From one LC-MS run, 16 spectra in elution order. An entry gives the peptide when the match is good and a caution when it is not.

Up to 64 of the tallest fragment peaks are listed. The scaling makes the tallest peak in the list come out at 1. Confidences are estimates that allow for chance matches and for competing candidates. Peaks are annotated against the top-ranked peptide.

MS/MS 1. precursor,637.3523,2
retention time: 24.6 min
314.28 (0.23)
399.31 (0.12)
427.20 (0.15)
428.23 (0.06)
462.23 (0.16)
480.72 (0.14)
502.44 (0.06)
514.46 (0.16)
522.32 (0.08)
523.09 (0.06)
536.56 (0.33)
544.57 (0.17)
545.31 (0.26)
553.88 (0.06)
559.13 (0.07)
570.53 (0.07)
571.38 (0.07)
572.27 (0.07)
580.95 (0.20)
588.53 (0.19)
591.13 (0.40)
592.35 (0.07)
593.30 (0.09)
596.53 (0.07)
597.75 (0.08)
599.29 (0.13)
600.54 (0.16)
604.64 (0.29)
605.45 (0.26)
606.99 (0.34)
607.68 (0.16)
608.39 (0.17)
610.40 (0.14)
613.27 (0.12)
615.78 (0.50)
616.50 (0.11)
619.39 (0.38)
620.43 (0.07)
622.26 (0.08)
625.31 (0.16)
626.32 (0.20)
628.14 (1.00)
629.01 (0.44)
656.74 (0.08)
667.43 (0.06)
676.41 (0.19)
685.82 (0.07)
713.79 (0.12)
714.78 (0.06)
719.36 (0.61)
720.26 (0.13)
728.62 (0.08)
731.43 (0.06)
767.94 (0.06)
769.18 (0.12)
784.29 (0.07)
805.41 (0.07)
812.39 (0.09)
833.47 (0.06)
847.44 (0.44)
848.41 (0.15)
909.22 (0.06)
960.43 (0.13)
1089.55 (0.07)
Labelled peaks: y4 (462.23), y5 +E (591.13), y6 +Q (719.36), y7 +K (847.44), y8 +L (960.43), y8^2 (480.72), y9 +E (1089.55), y9^2 (545.31), y10^2 +A (580.95), b3 +LAE (314.28), b4 +L (427.20), b7 +KQE (812.39), a4 (399.31), prec-H2O^2 (628.14), b4 M+1 (428.23), y6 M+1 (720.26), y7 M+1 (848.41)
Proposed sequence: LAELKQECLAR
How sure: 90%

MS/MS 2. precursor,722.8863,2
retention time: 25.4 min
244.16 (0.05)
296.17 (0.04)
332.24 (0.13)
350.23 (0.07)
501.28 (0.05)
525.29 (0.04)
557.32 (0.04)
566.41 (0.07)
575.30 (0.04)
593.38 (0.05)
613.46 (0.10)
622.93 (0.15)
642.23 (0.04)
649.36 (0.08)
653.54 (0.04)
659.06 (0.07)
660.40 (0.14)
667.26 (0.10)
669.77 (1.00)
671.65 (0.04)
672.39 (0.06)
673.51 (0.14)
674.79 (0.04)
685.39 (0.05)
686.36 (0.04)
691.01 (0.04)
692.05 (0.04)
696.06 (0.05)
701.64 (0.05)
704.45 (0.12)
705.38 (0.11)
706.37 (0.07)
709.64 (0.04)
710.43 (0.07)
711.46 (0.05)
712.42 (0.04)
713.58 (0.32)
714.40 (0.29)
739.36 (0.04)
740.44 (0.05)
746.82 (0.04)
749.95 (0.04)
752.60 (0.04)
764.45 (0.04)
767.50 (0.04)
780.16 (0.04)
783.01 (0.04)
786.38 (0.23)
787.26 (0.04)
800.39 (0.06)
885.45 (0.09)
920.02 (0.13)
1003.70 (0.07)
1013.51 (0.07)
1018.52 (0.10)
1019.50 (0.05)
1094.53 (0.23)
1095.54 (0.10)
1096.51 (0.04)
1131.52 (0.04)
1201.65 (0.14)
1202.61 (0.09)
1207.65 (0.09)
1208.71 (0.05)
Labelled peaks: y2 +PK (244.16), y5 +SGH (525.29), y6 +F (672.39), y7 +K (800.39), y9 +CD (1018.52), y10 +L (1131.52), y10^2 (566.41), y11^2 +I (622.93), y12^2 +T (673.51), b11 (1201.65), b3-H2O (296.17), prec-H2O^2 (713.58), y9 M+1 (1019.50), b11 M+1 (1202.61)
Proposed sequence: VTILCDKFSGHPK
How sure: 90%

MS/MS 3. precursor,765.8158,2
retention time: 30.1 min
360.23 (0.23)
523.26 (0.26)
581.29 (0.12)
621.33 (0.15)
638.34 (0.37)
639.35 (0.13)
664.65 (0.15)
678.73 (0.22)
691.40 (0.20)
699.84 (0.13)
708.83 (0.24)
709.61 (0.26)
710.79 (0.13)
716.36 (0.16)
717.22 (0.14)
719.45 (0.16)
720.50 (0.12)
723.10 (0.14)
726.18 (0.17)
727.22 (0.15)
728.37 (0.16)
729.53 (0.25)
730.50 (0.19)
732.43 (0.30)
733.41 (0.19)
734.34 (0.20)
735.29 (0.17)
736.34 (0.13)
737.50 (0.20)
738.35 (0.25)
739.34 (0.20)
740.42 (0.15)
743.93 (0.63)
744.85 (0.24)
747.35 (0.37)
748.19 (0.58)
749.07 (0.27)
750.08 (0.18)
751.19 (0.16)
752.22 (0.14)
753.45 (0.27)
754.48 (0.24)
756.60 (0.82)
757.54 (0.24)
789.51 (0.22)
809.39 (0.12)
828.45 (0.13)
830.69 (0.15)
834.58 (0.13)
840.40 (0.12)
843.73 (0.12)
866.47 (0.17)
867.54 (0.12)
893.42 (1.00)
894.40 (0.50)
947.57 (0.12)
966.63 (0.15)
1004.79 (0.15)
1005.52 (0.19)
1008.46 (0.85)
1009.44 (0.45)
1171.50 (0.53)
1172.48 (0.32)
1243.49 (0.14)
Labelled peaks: y5 (581.29), y8 +PSQ (893.42), y9 +D (1008.46), y10 +Y (1171.50), b4 (360.23), b5 +Y (523.26), b6 +D (638.34), b6-NH3 (621.33), prec-H2O^2 (756.60), b6 M+1 (639.35), y8 M+1 (894.40), y9 M+1 (1009.44), y10 M+1 (1172.48)
Proposed sequence: SSNAYDPSQMCAEK
How sure: 90%

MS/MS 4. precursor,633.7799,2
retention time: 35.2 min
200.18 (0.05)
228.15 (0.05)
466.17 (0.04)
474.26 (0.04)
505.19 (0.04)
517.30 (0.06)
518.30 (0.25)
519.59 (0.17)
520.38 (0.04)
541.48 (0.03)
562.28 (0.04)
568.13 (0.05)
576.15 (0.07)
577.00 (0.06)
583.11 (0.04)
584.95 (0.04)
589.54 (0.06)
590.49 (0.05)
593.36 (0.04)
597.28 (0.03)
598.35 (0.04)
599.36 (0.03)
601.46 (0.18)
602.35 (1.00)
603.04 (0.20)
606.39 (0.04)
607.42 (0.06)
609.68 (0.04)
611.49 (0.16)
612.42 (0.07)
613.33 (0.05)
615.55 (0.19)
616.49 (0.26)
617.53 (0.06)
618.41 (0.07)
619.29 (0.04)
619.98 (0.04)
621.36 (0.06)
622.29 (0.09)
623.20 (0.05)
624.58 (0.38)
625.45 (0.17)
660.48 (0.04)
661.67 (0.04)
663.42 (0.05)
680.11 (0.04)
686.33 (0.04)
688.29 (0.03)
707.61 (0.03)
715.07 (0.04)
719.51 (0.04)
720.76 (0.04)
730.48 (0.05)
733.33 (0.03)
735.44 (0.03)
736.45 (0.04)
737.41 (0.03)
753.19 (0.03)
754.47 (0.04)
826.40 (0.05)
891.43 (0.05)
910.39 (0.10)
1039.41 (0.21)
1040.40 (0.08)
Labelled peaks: y4 (466.17), y8 (910.39), y9 +E (1039.41), b2 +NL (228.15), b6 (688.29), y5-NH3 (562.28), a2 (200.18), prec-H2O^2 (624.58), y9 M+1 (1040.40)
Proposed sequence: NLEDDTLSECK
How sure: 90%

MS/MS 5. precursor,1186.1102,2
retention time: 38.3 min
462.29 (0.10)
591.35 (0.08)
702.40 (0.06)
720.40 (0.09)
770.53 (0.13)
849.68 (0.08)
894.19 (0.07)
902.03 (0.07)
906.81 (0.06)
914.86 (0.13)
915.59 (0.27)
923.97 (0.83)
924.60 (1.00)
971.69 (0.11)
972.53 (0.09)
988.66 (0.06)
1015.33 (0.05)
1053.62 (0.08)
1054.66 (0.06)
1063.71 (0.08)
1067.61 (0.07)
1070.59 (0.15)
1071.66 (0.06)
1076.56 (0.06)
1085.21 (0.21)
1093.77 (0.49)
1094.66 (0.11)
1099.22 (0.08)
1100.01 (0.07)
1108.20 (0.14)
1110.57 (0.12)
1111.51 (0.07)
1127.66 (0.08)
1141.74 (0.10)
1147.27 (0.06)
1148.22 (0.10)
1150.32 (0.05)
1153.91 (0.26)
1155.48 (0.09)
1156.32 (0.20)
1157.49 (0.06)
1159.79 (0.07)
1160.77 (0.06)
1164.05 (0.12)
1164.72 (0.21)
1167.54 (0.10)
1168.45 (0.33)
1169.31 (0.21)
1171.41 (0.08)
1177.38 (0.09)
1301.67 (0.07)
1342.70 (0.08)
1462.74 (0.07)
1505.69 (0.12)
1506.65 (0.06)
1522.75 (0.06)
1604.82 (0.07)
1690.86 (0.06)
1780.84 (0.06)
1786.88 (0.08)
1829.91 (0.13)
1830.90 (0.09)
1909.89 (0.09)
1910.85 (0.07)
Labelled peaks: y4 (462.29), y5 +E (591.35), y6 +E (720.40), y9 +PPR (1070.59), y10 +G (1127.66), y13 +YTM (1522.75), y16^2 +PKV (923.97), y17^2 +E (988.66), y19^2 +PL (1093.77), b8 (849.68), b12 (1301.67), b16 (1780.84), b17 +E (1909.89), b20^2 +LSS (1099.22), y6-H2O (702.40), y9-NH3 (1053.62), y10-NH3 (1110.57), y12-NH3 (1342.70), y13-NH3 (1505.69), y14-NH3 (1604.82), y16-NH3 (1829.91), prec-H2O^2 (1177.38), y9-NH3 M+1 (1054.66), y9 M+1 (1071.66), y10-NH3 M+1 (1111.51), y13-NH3 M+1 (1506.65), y16-NH3 M+1 (1830.90), b17 M+1 (1910.85)
Proposed sequence: GQPLEPKVYTMGPPREELSSR
How sure: 99%
Mass error: +2.4 ppm
Residues whose order the peaks leave open: G1-Q2, P3-L4, P6-V8, Y9-M11, P13-R15, L18-S20

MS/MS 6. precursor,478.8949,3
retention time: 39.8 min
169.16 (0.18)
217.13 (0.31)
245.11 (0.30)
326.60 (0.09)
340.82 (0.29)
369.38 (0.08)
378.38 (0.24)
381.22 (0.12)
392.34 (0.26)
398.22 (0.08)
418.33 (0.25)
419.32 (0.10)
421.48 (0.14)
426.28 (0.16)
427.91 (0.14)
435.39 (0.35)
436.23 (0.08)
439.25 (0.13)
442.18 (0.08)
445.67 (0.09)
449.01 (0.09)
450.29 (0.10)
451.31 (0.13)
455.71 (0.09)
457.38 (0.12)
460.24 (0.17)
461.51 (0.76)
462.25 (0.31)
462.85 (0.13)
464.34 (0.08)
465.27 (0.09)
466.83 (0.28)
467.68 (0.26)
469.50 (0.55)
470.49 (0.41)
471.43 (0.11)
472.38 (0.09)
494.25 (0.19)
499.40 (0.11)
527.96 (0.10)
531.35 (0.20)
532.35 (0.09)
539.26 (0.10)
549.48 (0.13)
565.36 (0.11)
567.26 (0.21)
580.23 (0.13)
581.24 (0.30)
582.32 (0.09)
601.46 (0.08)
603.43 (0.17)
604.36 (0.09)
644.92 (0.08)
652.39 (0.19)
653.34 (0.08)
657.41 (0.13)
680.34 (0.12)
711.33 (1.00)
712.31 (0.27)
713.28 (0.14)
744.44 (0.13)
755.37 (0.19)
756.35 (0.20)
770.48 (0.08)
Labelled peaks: y4 (494.25), y5 +A (565.36), y6 +S (652.39), y7 +C (755.37), y7^2 (378.38), y8^2 +V (427.91), b6 (581.24), b7 +V (680.34), b7^2 (340.82), b8^2 +C (392.34), b9^2 +S (435.39), b12^2 +AIF (601.46), b13^2 +S (644.92), y2-NH3 (217.13), y7-H2O^2 (369.38), b10-H2O^2 (462.25), y3 or b4 (381.22), y10^2 or b11^2 (527.96), b6 M+1 (582.32), y6 M+1 (653.34)
Proposed sequence: AHDGAEVCSAIFSK
How sure: 90%

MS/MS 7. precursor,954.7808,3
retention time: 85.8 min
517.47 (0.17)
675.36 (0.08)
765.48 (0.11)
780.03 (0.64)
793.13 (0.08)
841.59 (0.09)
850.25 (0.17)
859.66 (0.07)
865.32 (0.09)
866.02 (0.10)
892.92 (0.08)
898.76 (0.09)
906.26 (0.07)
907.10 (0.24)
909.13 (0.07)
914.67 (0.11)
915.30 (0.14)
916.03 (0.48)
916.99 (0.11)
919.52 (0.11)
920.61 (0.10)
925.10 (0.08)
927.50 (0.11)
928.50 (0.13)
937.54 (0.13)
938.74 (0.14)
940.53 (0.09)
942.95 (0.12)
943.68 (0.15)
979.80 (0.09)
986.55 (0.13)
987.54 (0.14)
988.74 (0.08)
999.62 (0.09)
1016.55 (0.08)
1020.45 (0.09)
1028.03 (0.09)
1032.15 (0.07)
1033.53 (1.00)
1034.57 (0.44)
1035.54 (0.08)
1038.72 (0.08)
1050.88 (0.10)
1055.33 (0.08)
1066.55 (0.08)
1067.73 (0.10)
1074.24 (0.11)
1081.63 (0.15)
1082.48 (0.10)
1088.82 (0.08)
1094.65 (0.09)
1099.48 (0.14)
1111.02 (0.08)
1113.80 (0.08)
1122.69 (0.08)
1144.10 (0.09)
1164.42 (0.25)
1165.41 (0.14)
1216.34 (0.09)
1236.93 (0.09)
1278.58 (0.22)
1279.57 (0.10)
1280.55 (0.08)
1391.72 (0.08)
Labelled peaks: y9 (1067.73), y13^2 (793.13), y15^2 +DL (907.10), b8 (919.52), b11 +MDL (1278.58), b12 +L (1391.72), b9-NH3 (1033.53), b9-NH3 M+1 (1034.57), b11 M+1 (1279.57)
Proposed sequence: [-17.0265]-QNSDFLCQMDLLQEFYETTLEALK
How sure: 90%

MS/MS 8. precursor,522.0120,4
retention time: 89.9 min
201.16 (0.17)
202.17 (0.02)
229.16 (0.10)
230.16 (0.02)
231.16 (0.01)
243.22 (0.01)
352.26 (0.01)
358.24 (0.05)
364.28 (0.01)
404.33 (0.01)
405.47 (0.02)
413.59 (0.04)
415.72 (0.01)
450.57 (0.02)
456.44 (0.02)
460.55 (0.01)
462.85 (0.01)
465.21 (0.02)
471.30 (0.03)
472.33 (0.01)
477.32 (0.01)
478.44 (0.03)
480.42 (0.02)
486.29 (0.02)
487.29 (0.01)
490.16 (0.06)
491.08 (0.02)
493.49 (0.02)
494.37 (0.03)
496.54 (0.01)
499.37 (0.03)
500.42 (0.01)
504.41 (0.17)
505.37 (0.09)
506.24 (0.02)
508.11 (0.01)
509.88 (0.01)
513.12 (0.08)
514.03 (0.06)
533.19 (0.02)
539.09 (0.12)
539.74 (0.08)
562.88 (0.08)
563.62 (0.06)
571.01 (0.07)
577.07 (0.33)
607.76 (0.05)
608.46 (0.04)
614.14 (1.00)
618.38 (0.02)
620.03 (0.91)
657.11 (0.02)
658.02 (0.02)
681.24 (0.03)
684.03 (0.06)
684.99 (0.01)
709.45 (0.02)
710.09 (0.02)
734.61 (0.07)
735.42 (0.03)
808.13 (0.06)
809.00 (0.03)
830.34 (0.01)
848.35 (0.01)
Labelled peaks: y14^3 (577.07), b2 +NN (229.16), b3 +E (358.24), b8^2 (499.37), b9^2 +K (563.62), a2 (201.16), y15^3 or y5 (620.03)
Proposed sequence: NNEVWLIQKNEPTKENE
How sure: 30%

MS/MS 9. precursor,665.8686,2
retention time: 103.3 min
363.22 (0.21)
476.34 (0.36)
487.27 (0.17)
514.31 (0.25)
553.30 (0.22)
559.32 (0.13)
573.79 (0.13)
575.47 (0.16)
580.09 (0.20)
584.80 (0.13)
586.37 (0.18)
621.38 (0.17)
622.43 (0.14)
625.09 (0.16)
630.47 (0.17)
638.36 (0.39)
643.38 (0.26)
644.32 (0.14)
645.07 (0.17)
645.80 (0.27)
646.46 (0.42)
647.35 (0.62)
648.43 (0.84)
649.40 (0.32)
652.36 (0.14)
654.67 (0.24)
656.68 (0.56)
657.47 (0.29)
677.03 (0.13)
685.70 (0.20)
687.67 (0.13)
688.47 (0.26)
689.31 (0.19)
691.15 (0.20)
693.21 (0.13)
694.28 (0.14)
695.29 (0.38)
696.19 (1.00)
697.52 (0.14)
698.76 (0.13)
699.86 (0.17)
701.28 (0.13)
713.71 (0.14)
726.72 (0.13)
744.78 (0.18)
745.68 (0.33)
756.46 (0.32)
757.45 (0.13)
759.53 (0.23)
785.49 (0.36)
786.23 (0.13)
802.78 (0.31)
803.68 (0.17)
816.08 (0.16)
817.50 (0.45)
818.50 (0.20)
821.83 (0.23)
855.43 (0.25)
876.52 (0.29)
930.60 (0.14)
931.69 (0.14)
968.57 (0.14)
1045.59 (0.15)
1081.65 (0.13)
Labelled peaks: y3 +LCK (363.22), y4 +L (476.34), y5 +V (575.47), y6 +L (688.47), y7 +E (817.50), y8 +L (930.60), y9 +D (1045.59), y10^2 +L (580.09), b5 (514.31), b6 +E (643.38), b7 +L (756.46), b8 +V (855.43), b9 +L (968.57), b10 +L (1081.65), prec-H2O^2 (656.68), b6 M+1 (644.32), b7 M+1 (757.45), y7 M+1 (818.50)
Proposed sequence: GDLDLELVLLCK
How sure: 90%

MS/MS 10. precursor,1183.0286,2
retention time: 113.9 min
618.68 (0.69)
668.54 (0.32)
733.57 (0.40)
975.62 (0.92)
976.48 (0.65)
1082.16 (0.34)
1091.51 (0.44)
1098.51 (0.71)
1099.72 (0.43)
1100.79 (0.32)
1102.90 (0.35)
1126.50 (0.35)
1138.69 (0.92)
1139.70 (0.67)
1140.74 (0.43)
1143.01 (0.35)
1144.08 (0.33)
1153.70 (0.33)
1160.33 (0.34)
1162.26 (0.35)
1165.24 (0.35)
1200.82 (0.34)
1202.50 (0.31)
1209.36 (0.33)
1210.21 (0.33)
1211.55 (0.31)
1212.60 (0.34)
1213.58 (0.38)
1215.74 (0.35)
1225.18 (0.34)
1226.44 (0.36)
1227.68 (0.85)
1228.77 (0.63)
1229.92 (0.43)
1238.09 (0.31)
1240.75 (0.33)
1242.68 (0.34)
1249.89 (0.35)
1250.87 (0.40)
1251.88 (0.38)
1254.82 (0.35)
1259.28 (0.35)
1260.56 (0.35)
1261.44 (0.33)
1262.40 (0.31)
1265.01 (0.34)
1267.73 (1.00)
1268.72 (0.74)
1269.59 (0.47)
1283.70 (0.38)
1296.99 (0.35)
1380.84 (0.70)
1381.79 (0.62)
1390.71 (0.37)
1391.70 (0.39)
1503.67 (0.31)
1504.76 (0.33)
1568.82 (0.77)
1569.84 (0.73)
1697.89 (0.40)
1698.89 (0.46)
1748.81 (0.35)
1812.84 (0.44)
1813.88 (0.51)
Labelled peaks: y7 (733.57), y9 +LE (975.62), y10 +Y (1138.69), y11 +E (1267.73), y12 +L (1380.84), y14 +GM (1568.82), y15 +E (1697.89), y16 +D (1812.84), b10 (1098.51), b11 +E (1227.68), b12 +Y (1390.71), b13 +L (1503.67), y9 M+1 (976.48), y10 M+1 (1139.70), b11 M+1 (1228.77), y11 M+1 (1268.72), y12 M+1 (1381.79), b12 M+1 (1391.70), b13 M+1 (1504.76), y14 M+1 (1569.84), y15 M+1 (1698.89), y16 M+1 (1813.88)
Proposed sequence: GQTEHDEGMLEYLEDIIGCGR
How sure: 90%

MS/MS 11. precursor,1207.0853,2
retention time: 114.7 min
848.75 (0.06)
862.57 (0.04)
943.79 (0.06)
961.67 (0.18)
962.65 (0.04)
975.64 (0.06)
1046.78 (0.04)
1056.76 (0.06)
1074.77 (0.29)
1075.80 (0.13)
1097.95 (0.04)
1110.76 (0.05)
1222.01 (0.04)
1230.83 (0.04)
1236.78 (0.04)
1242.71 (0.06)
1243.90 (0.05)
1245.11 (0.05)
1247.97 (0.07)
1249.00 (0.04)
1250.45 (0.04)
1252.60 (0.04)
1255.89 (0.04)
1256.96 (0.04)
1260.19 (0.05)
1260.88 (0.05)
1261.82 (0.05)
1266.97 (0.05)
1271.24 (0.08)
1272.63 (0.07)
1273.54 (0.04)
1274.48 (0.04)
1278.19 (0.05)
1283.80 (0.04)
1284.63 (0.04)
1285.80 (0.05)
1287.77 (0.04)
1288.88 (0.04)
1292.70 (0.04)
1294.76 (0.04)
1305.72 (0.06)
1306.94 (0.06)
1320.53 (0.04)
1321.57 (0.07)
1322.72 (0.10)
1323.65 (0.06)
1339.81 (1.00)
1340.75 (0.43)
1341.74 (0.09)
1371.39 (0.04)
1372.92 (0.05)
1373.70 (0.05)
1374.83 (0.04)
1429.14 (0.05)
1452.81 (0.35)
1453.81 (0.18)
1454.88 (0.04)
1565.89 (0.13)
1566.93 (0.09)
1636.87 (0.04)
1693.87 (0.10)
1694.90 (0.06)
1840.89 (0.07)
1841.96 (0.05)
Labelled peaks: y11 (1242.71), y12 +P (1339.81), y13 +L (1452.81), y14 +L (1565.89), y15 +A (1636.87), y16 +G (1693.87), b10 (961.67), b11 +L (1074.77), y12-NH3 (1322.72), b11-H2O (1056.76), b10 M+1 (962.65), b11 M+1 (1075.80), y11 M+1 (1243.90), y12-NH3 M+1 (1323.65), y12 M+1 (1340.75), y13 M+1 (1453.81), y14 M+1 (1566.93)
Proposed sequence: VADGMVFGALLPCEECSGQLVFK
How sure: 90%

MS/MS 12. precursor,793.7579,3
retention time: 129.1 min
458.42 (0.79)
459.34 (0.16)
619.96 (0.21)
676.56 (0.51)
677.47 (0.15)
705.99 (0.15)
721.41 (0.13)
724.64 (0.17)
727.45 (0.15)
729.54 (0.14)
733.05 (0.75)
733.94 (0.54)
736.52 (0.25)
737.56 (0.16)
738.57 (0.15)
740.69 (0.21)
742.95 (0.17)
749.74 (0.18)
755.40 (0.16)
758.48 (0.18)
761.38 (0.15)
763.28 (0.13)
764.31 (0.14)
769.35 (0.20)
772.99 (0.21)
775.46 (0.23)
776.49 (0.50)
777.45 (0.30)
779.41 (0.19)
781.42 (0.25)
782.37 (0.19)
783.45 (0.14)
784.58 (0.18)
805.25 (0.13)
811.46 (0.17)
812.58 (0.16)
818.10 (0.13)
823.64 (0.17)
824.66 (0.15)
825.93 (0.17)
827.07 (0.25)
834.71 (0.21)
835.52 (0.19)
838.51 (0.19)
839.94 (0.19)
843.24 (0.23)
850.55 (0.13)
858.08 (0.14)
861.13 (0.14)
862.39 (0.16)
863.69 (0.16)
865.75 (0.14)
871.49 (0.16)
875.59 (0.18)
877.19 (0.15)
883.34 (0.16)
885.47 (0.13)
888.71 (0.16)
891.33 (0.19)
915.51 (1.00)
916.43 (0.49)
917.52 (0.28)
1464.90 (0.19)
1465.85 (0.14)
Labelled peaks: y6 (721.41), y8 +PP (915.51), y8^2 (458.42), b12^2 (619.96), b13^2 +L (676.56), b14 +I (1464.90), b14^2 (733.05), b15^2 or b8-H2O (781.42), y8 M+1 (916.43), b14 M+1 (1465.85)
Proposed sequence: ADTNLGNILLNVLIPPNMPCTR
How sure: 60%

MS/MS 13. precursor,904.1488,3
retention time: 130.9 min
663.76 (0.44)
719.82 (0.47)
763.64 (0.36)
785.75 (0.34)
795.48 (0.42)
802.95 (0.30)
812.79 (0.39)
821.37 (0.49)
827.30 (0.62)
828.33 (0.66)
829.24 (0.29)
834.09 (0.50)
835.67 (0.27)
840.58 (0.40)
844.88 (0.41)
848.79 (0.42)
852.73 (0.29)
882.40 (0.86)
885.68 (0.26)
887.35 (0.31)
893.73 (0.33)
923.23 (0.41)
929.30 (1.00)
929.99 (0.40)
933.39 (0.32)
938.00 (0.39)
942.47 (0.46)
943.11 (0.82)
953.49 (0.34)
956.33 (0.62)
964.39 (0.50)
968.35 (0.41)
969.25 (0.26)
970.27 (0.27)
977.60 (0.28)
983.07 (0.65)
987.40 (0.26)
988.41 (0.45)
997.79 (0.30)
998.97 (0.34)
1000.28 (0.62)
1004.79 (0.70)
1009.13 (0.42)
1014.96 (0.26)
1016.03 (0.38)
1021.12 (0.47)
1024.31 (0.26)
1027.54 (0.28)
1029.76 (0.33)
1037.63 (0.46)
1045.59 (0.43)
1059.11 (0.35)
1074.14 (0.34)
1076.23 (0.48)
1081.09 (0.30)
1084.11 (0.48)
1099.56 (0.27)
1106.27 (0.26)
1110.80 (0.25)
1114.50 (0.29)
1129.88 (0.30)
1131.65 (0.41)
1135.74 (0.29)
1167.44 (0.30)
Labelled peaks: y7 (827.30), y16^2 (885.68), b18^2 (942.47), b19^2 +Y (1024.31)
Proposed sequence: VILSTNIAETSITINDVVYVIDSCK
How sure: 60%

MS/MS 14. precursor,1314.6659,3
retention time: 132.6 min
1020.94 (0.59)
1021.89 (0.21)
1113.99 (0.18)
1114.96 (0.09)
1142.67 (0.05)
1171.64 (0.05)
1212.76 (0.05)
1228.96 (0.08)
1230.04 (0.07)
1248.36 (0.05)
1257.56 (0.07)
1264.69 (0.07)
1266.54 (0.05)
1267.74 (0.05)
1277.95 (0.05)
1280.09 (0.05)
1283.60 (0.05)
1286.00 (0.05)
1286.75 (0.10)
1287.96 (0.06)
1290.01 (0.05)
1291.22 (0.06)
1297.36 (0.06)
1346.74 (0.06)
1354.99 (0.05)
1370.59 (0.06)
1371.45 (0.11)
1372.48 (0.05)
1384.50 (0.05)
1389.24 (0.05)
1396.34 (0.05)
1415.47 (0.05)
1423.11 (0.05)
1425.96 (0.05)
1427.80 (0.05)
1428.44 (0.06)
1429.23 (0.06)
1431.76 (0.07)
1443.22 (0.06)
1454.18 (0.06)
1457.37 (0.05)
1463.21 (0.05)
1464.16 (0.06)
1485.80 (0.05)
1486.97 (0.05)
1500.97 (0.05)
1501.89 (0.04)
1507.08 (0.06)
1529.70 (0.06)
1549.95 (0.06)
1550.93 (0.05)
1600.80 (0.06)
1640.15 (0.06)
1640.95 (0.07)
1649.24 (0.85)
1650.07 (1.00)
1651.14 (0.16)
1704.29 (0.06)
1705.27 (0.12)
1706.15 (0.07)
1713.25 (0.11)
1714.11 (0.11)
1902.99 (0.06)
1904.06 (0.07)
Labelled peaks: y9 (1171.64), y10 +D (1286.75), y17^2 (1020.94), y20^2 +TEW (1228.96), y27^2 (1549.95), y29^2 +PT (1649.24), y30^2 +Q (1713.25), b18 (1902.99), y18^2 or b21-H2O^2 (1113.99), b18 M+1 (1904.06)
Proposed sequence: STCLLQPTSSALVNATEWPPFVVTLDEVELIHFER
How sure: 90%

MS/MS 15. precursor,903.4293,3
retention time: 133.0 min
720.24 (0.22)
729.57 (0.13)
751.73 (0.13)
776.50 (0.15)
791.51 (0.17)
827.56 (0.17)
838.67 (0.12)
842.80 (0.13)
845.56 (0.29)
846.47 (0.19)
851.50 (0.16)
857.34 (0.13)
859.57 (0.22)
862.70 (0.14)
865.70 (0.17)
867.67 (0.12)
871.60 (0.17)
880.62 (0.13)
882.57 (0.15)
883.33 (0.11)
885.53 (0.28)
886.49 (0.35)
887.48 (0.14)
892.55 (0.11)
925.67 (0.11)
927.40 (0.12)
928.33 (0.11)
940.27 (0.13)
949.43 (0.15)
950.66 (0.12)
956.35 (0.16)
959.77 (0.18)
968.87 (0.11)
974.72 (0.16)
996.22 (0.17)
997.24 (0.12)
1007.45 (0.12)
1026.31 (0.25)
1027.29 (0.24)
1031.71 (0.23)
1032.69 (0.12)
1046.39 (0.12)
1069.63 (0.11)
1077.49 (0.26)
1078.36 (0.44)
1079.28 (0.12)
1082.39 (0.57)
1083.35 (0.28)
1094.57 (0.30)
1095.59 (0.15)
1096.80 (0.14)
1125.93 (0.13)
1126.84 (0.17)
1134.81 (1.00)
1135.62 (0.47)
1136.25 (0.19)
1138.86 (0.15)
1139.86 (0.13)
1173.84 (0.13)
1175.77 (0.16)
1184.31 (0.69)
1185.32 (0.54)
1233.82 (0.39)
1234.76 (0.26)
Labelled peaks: y7 (791.51), y9 +SE (1007.45), y10 +S (1094.57), y13^2 +HLI (729.57), y15^2 +FI (859.57), y17^2 +TE (974.72), y18^2 +C (1026.31), y20^2 +NC (1134.81), y21^2 +V (1184.31), y22^2 +V (1233.82), b13^2 (751.73), b15^2 +IS (851.50), b17^2 +SE (959.77), y19^2 or y10-NH3 (1077.49), y10 M+1 (1095.59)
Proposed sequence: ELVVNCCTEFIHLISSEANEICNK
How sure: 90%

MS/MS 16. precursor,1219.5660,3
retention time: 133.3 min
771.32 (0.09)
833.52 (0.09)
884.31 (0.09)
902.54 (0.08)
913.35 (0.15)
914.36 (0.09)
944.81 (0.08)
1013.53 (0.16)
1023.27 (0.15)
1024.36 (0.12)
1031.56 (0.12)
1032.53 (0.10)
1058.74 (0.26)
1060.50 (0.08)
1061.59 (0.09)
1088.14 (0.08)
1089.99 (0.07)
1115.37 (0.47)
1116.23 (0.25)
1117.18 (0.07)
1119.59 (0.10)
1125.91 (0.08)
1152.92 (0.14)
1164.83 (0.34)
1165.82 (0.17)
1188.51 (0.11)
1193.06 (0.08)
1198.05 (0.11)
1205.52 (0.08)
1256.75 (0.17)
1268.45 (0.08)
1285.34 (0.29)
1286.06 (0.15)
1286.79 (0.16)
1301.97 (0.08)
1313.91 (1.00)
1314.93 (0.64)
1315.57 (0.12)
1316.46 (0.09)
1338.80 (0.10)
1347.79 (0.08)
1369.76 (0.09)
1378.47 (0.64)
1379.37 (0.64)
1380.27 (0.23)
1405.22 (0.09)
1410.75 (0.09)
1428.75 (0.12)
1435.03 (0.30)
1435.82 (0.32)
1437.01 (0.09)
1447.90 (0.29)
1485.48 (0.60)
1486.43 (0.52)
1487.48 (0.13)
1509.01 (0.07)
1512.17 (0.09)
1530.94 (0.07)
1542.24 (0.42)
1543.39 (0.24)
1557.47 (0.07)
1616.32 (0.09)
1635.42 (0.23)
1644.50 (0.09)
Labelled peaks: y18^2 (1023.27), y19^2 +A (1058.74), y20^2 +L (1115.37), y21^2 +V (1164.83), y23^2 +AL (1256.75), y24^2 +G (1285.34), y25^2 +G (1313.91), y26^2 +E (1378.47), y27^2 +L (1435.03), y28^2 +T (1485.48), b9 (902.54), b10 +E (1031.56), b15 (1428.75), b10-H2O (1013.53), a11 (1060.50), b10 M+1 (1032.53)
Proposed sequence: DSVSGELTLEGGALVLADQGVCCIDEFDKMAEADR
How sure: 90%

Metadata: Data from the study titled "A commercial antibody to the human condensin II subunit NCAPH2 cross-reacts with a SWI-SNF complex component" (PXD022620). Species of origin: Homo sapiens. Sample conditions: extract: on-bead tryptic digest of immunoprecipitate; method: Orbitrap Fusion Lumos, 50 cm C18 column. The protease used was trypsin. Precursor fragmentation: CID. Fragments were measured at unit resolution, so match them within 0.5 m/z.